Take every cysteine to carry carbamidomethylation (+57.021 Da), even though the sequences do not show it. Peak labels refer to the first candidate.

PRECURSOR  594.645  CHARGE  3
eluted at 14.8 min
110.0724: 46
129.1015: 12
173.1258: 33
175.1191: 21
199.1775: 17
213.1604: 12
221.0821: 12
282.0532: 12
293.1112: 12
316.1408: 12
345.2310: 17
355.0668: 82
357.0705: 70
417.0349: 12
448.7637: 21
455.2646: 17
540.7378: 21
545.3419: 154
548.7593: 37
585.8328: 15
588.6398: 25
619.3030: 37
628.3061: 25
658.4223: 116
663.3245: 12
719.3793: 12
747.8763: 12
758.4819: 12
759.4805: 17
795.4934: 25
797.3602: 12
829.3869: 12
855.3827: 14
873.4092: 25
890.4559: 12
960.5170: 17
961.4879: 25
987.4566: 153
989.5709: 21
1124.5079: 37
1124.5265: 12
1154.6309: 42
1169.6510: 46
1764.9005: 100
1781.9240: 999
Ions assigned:
m/z 1781.9240: parent
m/z 545.3419: y5
m/z 987.4566: b9
m/z 658.4223: y6
m/z 110.0724: immonium H
m/z 1154.6309: y11
m/z 619.3030: b11++
m/z 1124.5079: b10
m/z 628.3061: b5
m/z 588.6398: parent-H2O+++
m/z 795.4934: y7
m/z 873.4092: b8
m/z 175.1191: y1
m/z 345.2310: y3
m/z 455.2646: y8++
m/z 855.3827: b8-H2O
m/z 747.8763: b14++
Putative peptide: NRLEDGSTNHLSIGLR (near certain, 99%)
Modified residues: none; Formula: C73H124N26O26; Calculated mass: 1780.9180 Da; Share of listed intensity explained: 72%; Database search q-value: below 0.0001; Observed mass: 1780.913 Da

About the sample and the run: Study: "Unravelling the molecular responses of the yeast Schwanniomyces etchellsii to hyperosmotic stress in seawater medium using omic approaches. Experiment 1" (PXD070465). Experimental condition: organism: Schwanniomyces etchellsii; strain: CECT 11406; material: yeast cells. Protein cleavage by trypsin. The experiment used TripleTOF 6600+ as its mass spectrometer.